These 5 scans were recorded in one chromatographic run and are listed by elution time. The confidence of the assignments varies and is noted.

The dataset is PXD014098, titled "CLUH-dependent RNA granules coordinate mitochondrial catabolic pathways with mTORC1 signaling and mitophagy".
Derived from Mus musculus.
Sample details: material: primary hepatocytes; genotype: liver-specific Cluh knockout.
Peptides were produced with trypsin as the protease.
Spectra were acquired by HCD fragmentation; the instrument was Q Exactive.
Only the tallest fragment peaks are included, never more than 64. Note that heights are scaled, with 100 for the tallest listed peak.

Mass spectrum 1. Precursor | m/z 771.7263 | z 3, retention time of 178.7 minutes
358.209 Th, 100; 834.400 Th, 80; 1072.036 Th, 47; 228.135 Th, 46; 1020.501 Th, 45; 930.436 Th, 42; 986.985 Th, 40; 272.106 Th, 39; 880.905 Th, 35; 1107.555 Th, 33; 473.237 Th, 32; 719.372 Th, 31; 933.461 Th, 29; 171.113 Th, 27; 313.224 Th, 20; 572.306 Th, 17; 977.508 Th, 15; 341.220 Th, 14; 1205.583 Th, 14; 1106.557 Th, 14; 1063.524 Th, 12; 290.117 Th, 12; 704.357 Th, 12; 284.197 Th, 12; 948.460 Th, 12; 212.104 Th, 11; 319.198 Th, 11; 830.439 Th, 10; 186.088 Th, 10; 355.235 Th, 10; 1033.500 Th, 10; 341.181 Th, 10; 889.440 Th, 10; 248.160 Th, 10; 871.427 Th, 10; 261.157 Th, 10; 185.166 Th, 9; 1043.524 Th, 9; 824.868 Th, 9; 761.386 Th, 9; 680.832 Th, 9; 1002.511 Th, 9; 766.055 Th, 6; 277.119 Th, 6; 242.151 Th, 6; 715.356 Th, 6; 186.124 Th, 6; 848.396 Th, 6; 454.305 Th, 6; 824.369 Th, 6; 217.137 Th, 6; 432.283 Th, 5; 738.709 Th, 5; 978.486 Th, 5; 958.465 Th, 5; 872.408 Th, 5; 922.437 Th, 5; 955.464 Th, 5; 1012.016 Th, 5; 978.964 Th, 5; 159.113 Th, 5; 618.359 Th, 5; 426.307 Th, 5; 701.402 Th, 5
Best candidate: VAGLLVLNYSNDYNHWLATK + a sodium ion in place of a proton (+21.982 Da) (site open) (90%)
Interpreted peaks:
358.209 Th, 100 "unassigned"; 834.400 Th, 80 "unassigned"; 1072.036 Th, 47 "y18^2+"; 228.135 Th, 46 "b3"; 1020.501 Th, 45 "unassigned"; 930.436 Th, 42 "y15^2+"; 986.985 Th, 40 "y16^2+"; 272.106 Th, 39 "unassigned"; 880.905 Th, 35 "y14^2+"; 1107.555 Th, 33 "y19^2+"; 473.237 Th, 32 "unassigned"; 719.372 Th, 31 "unassigned"; 933.461 Th, 29 "unassigned"; 171.113 Th, 27 "b2"; 313.224 Th, 20 "a4"; 572.306 Th, 17 "unassigned"; 977.508 Th, 15 "unassigned"; 341.220 Th, 14 "b4"; 1205.583 Th, 14 "unassigned"; 1106.557 Th, 14 "unassigned"; 1063.524 Th, 12 "y18-NH3^2+"; 290.117 Th, 12 "unassigned"; 704.357 Th, 12 "unassigned"; 284.197 Th, 12 "int. GLL"; 948.460 Th, 12 "unassigned"; 212.104 Th, 11 "unassigned"; 319.198 Th, 11 "y3"; 830.439 Th, 10 "unassigned"; 186.088 Th, 10 "unassigned"; 355.235 Th, 10 "int. AGLL"; 1033.500 Th, 10 "b18^2+"; 341.181 Th, 10 "unassigned"; 889.440 Th, 10 "unassigned"; 248.160 Th, 10 "y2"; 871.427 Th, 10 "unassigned"; 261.157 Th, 10 "unassigned"; 185.166 Th, 9 "unassigned"; 1043.524 Th, 9 "y17^2+"; 824.868 Th, 9 "y13^2+ M+1"; 761.386 Th, 9 "unassigned"; 680.832 Th, 9 "unassigned"; 1002.511 Th, 9 "unassigned"; 766.055 Th, 6 "p-NH3^3+"; 277.119 Th, 6 "unassigned"; 242.151 Th, 6 "int. AGL"; 715.356 Th, 6 "unassigned"; 186.124 Th, 6 "unassigned"; 848.396 Th, 6 "unassigned"; 454.305 Th, 6 "b5"; 824.369 Th, 6 "y13^2+"; 217.137 Th, 6 "unassigned"; 432.283 Th, 5 "y4"; 738.709 Th, 5 "y19^3+"; 978.486 Th, 5 "unassigned"; 958.465 Th, 5 "unassigned"; 872.408 Th, 5 "unassigned"; 922.437 Th, 5 "unassigned"; 955.464 Th, 5 "unassigned"; 1012.016 Th, 5 "unassigned"; 978.964 Th, 5 "unassigned"; 159.113 Th, 5 "unassigned"; 618.359 Th, 5 "y5"; 426.307 Th, 5 "a5"; 701.402 Th, 5 "unassigned"

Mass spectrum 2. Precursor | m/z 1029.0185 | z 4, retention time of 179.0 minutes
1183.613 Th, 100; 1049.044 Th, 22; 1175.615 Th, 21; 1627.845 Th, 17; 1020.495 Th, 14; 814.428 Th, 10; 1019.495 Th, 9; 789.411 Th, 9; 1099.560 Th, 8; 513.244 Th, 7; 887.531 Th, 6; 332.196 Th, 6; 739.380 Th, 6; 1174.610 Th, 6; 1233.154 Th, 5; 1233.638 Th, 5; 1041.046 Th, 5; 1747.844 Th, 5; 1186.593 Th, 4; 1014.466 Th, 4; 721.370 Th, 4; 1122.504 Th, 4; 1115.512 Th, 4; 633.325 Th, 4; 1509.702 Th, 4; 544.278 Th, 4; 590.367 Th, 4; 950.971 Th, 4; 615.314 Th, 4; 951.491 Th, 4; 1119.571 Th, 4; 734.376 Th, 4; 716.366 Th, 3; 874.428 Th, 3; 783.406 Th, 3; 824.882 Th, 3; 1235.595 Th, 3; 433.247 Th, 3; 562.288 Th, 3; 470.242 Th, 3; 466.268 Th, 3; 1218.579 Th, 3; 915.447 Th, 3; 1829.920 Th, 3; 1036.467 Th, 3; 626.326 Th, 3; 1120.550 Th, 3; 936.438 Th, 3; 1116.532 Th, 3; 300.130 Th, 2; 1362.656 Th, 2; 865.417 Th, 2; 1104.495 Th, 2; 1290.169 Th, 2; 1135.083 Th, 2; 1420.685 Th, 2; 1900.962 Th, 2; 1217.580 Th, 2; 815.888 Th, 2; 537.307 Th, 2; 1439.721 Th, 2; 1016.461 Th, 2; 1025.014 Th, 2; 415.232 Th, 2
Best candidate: LFATEATSDWLNANNVPATPVAW(+15.99)PSQEGQNPSLSSIRK (90%)
Interpreted peaks:
1183.613 Th, 100 "y22^2+"; 1049.044 Th, 22 "y19^2+"; 1175.615 Th, 21 "unassigned"; 1627.845 Th, 17 "y15"; 1020.495 Th, 14 "unassigned"; 814.428 Th, 10 "y15^2+"; 1019.495 Th, 9 "unassigned"; 789.411 Th, 9 "y22^3+"; 1099.560 Th, 8 "y20^2+"; 513.244 Th, 7 "unassigned"; 887.531 Th, 6 "y8"; 332.196 Th, 6 "b3"; 739.380 Th, 6 "unassigned"; 1174.610 Th, 6 "y22-H2O^2+"; 1233.154 Th, 5 "y23^2+"; 1233.638 Th, 5 "unassigned"; 1041.046 Th, 5 "unassigned"; 1747.844 Th, 5 "b16"; 1186.593 Th, 4 "unassigned"; 1014.466 Th, 4 "unassigned"; 721.370 Th, 4 "unassigned"; 1122.504 Th, 4 "b10"; 1115.512 Th, 4 "unassigned"; 633.325 Th, 4 "b6"; 1509.702 Th, 4 "unassigned"; 544.278 Th, 4 "b5-H2O"; 590.367 Th, 4 "y5"; 950.971 Th, 4 "y17^2+"; 615.314 Th, 4 "b6-H2O"; 951.491 Th, 4 "unassigned"; 1119.571 Th, 4 "unassigned"; 734.376 Th, 4 "b7"; 716.366 Th, 3 "b7-H2O"; 874.428 Th, 3 "unassigned"; 783.406 Th, 3 "unassigned"; 824.882 Th, 3 "unassigned"; 1235.595 Th, 3 "b11"; 433.247 Th, 3 "b4"; 562.288 Th, 3 "b5"; 470.242 Th, 3 "int. PVAW(+15.99)"; 466.268 Th, 3 "int. PATPV"; 1218.579 Th, 3 "b11-H2O M+1"; 915.447 Th, 3 "unassigned"; 1829.920 Th, 3 "y16"; 1036.467 Th, 3 "unassigned"; 626.326 Th, 3 "unassigned"; 1120.550 Th, 3 "unassigned"; 936.438 Th, 3 "b9"; 1116.532 Th, 3 "unassigned"; 300.130 Th, 2 "int. NAN"; 1362.656 Th, 2 "unassigned"; 865.417 Th, 2 "unassigned"; 1104.495 Th, 2 "b10-H2O"; 1290.169 Th, 2 "y24^2+"; 1135.083 Th, 2 "y21^2+"; 1420.685 Th, 2 "b13"; 1900.962 Th, 2 "y17"; 1217.580 Th, 2 "b11-H2O"; 815.888 Th, 2 "unassigned"; 537.307 Th, 2 "int. PATPVA"; 1439.721 Th, 2 "y27^2+"; 1016.461 Th, 2 "unassigned"; 1025.014 Th, 2 "unassigned"; 415.232 Th, 2 "b4-H2O"

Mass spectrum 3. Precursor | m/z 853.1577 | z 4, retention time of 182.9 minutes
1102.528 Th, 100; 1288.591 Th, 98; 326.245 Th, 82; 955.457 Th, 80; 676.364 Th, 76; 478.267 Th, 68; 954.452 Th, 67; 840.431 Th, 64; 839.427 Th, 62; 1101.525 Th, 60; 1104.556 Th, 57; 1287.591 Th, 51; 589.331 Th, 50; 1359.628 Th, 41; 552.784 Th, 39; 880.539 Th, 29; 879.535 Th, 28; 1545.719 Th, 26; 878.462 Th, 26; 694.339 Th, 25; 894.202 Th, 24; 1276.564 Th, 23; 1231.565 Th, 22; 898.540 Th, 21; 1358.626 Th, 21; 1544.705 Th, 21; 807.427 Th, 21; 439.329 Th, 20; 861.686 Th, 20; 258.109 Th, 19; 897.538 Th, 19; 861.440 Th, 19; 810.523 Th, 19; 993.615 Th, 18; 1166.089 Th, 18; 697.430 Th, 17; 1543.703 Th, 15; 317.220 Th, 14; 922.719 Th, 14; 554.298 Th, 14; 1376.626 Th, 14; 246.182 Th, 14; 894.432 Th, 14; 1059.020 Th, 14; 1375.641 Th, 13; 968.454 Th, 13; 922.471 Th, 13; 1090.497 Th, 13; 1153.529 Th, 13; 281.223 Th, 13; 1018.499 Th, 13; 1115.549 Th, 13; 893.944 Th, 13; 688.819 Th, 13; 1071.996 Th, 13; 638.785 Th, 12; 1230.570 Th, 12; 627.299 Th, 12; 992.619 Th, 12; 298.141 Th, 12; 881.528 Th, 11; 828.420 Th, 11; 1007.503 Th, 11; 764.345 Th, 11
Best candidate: no confident match

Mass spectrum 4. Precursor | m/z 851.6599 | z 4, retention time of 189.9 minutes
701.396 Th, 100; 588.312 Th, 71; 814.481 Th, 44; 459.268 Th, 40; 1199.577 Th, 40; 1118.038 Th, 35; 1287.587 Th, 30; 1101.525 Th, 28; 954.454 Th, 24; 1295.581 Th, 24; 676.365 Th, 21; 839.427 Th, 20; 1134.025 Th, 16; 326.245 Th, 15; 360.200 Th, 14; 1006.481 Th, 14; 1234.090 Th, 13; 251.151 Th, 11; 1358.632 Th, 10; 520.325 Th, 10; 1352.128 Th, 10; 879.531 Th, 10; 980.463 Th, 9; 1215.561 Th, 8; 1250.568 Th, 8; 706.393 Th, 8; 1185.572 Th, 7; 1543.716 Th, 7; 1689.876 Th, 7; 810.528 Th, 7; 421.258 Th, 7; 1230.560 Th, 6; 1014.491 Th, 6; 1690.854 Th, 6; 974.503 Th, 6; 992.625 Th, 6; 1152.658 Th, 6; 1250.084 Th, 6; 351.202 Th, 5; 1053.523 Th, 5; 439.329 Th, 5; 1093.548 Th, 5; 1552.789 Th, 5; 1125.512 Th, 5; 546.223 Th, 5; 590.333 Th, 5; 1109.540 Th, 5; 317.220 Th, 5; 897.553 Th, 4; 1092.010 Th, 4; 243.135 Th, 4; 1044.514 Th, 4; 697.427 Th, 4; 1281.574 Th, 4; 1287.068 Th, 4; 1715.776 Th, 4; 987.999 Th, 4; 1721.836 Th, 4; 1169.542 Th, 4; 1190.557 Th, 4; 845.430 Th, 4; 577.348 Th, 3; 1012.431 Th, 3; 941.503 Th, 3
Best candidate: not identified

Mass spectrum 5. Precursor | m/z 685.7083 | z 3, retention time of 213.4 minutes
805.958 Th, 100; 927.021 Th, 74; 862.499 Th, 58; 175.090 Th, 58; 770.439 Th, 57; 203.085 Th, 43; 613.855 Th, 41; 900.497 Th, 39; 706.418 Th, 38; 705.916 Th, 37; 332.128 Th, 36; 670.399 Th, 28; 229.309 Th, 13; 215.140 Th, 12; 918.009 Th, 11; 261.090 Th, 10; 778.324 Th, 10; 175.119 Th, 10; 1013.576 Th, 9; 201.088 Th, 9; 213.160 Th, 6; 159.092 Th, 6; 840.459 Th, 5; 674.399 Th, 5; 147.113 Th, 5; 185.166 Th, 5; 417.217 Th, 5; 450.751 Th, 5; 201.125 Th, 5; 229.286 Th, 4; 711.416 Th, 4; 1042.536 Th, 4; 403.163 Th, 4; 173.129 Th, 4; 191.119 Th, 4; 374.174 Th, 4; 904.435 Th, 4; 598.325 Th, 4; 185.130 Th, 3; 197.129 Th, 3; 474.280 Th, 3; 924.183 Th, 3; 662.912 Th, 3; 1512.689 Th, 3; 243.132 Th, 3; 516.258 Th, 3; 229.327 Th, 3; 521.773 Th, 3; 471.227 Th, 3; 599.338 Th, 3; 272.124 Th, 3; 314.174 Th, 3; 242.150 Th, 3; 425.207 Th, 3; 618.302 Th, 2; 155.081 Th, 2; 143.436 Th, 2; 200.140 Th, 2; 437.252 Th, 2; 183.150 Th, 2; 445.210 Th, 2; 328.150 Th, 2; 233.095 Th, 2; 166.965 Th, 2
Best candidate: AMEIAEALGRIPQ(+0.98)TVLWR (98%)
Interpreted peaks:
805.958 Th, 100 "y14^2+"; 927.021 Th, 74 "y16^2+"; 862.499 Th, 58 "y15^2+"; 175.090 Th, 58 "a2"; 770.439 Th, 57 "y13^2+"; 203.085 Th, 43 "b2"; 613.855 Th, 41 "y10^2+"; 900.497 Th, 39 "y7"; 706.418 Th, 38 "y12^2+ M+1"; 705.916 Th, 37 "y12^2+"; 332.128 Th, 36 "b3"; 670.399 Th, 28 "y11^2+"; 229.309 Th, 13 "unassigned"; 215.140 Th, 12 "unassigned"; 918.009 Th, 11 "y16-H2O^2+"; 261.090 Th, 10 "int. ME"; 778.324 Th, 10 "unassigned"; 175.119 Th, 10 "y1"; 1013.576 Th, 9 "y8"; 201.088 Th, 9 "int. AE"; 213.160 Th, 6 "int. VL"; 159.092 Th, 6 "Imm-W"; 840.459 Th, 5 "unassigned"; 674.399 Th, 5 "y5"; 147.113 Th, 5 "unassigned"; 185.166 Th, 5 "int. VL-CO"; 417.217 Th, 5 "a4"; 450.751 Th, 5 "y7^2+"; 201.125 Th, 5 "int. TV"; 229.286 Th, 4 "unassigned"; 711.416 Th, 4 "unassigned"; 1042.536 Th, 4 "b10"; 403.163 Th, 4 "unassigned"; 173.129 Th, 4 "int. TV-CO"; 191.119 Th, 4 "unassigned"; 374.174 Th, 4 "int. MEI"; 904.435 Th, 4 "unassigned"; 598.325 Th, 4 "unassigned"; 185.130 Th, 3 "int. IA"; 197.129 Th, 3 "unassigned"; 474.280 Th, 3 "y3"; 924.183 Th, 3 "unassigned"; 662.912 Th, 3 "unassigned"; 1512.689 Th, 3 "unassigned"; 243.132 Th, 3 "unassigned"; 516.258 Th, 3 "unassigned"; 229.327 Th, 3 "unassigned"; 521.773 Th, 3 "b10^2+"; 471.227 Th, 3 "unassigned"; 599.338 Th, 3 "unassigned"; 272.124 Th, 3 "int. AEA"; 314.174 Th, 3 "int. EIA"; 242.150 Th, 3 "int. ALG"; 425.207 Th, 3 "unassigned"; 618.302 Th, 2 "unassigned"; 155.081 Th, 2 "unassigned"; 143.436 Th, 2 "unassigned"; 200.140 Th, 2 "unassigned"; 437.252 Th, 2 "unassigned"; 183.150 Th, 2 "unassigned"; 445.210 Th, 2 "b4"; 328.150 Th, 2 "int. PQ(+0.98)T"; 233.095 Th, 2 "int. ME-CO"; 166.965 Th, 2 "unassigned"